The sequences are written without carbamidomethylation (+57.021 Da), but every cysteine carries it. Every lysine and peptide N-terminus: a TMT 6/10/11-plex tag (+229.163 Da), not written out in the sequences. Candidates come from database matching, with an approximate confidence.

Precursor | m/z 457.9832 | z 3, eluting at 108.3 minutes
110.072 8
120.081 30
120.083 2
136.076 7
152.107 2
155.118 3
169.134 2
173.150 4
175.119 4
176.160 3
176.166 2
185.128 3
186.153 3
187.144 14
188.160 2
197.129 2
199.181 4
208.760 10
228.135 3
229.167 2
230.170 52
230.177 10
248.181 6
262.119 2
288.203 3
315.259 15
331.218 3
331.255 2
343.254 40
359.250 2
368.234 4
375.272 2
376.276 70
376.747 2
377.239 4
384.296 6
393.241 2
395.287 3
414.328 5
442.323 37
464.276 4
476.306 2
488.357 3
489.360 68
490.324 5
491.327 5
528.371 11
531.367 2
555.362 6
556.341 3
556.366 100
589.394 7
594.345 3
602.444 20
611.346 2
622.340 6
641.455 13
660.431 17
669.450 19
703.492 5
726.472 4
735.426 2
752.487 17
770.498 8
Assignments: [(228.14, "int NI"), (230.17, "intact tag"), (315.26, "a1"), (343.25, "b1"), (359.25, "y1-17"), (376.28, "y1"), (414.33, "a2"), (442.32, "b2"), (489.36, "y2"), (528.37, "a3"), (556.37, "b3"), (602.44, "y3"), (641.46, "a4"), (669.45, "b4"), (703.49, "y4"), (752.49, "b5-18"), (770.50, "b5")]
Candidate peptides:
1. LVNITIIK (leaning, 80%)
2. IVNITILK (doubtful, 20%)
These differ only by I and L, which have the same mass.

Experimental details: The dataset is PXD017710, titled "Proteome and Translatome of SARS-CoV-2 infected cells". The analysed material came from Homo sapiens. Sample details: run type: fraction series; material: cells; fraction: 8. Enzyme used for proteolysis: trypsin. Run on Q Exactive HF, fragmented with HCD.